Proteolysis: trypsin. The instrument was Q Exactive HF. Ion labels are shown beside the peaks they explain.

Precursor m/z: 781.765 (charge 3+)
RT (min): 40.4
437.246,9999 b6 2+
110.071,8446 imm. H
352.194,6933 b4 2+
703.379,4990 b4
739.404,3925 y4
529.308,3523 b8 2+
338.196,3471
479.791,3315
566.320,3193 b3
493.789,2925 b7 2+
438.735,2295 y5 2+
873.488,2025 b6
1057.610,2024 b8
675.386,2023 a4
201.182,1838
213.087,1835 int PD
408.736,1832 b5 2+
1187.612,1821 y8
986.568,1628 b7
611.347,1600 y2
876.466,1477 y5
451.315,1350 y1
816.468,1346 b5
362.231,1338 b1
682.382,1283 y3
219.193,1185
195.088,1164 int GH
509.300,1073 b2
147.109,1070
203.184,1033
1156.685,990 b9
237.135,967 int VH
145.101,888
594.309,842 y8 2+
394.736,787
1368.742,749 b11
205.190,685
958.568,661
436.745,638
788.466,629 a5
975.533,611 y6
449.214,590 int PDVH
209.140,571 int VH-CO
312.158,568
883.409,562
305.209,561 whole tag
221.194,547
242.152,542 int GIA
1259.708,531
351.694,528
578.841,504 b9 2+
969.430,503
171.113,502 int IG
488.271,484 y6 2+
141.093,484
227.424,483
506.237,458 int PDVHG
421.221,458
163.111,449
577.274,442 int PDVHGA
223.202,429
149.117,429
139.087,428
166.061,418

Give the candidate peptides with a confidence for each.
(itraq8)-GFGHIGIAVPDVHGAC(cam)K(itraq8) [99%]